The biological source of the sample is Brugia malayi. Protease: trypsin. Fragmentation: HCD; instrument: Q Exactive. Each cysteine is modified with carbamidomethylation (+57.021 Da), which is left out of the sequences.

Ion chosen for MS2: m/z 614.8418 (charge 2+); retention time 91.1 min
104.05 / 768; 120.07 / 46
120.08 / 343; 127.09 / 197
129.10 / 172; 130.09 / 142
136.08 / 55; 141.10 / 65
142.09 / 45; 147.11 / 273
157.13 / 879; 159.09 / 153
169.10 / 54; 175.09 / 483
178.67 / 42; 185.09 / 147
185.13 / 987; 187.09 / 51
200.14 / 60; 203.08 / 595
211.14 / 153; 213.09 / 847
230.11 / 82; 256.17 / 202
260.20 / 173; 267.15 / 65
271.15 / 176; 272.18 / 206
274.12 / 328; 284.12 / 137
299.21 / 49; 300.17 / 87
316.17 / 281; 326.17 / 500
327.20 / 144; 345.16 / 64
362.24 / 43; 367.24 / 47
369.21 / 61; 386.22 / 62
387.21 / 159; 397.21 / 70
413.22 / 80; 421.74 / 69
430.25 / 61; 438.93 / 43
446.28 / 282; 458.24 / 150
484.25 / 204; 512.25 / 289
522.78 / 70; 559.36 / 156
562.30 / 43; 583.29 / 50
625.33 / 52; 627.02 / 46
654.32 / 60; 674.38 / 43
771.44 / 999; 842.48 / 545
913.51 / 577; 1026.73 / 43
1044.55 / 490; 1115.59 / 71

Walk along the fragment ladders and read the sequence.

The neutral mass of the precursor (m/z 614.8418, 2+) is 1227.669 Da.

y-ion ladder, read starting at the C-terminus, from H2O plus a proton (19.018):
y1 147.11: +128.09 = K
y2 260.20: +113.09 = L/I
y3 446.28: +186.08 = W
y4 559.36: +113.08 = L/I
y5 674.38: +115.02 = D
y6 771.44: +97.06 = P
y7 842.48: +71.04 = A
y8 913.51: +71.03 = A
y9 1044.55: +131.04 = M
y10 1115.59: +71.04 = A
Interval from the last y ion to the full peptide (MH+): 113.09 = L/I

The b ladder begins at 1.007 (a proton) and is read from the N-terminus:
b2 185.13: +184.12 = possibly A + L/I
b3 316.17: +131.04 = M
b4 387.21: +71.04 = A
b5 458.24: +71.03 = A

The peptide that matches is LAMAAPDLWIK, with a calculated mass of 1227.669 Da. These steps cannot tell L from I.

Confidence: 0.99
Annotation:
mz,ion
147.11,y1
260.20,y2
446.28,y3
559.36,y4
674.38,y5
771.44,y6
386.22,y6 2+
842.48,y7
421.74,y7 2+
913.51,y8
1044.55,y9
522.78,y9 2+
1115.59,y10
185.13,b2
316.17,b3
387.21,b4
458.24,b5
129.10,y1-H2O
130.09,y1-NH3
157.13,a2
430.25,a5
141.10,int AP-CO
169.10,int AP
175.09,int AM-CO
185.09,int PD-CO
203.08,int AM
213.09,int PD
272.18,int LW-CO
274.12,int AMA
284.12,int APD
300.17,int LW
326.17,int PDL
345.16,int AMAA
397.21,int APDL
512.25,int PDLW
104.05,Imm-M
159.09,Imm-W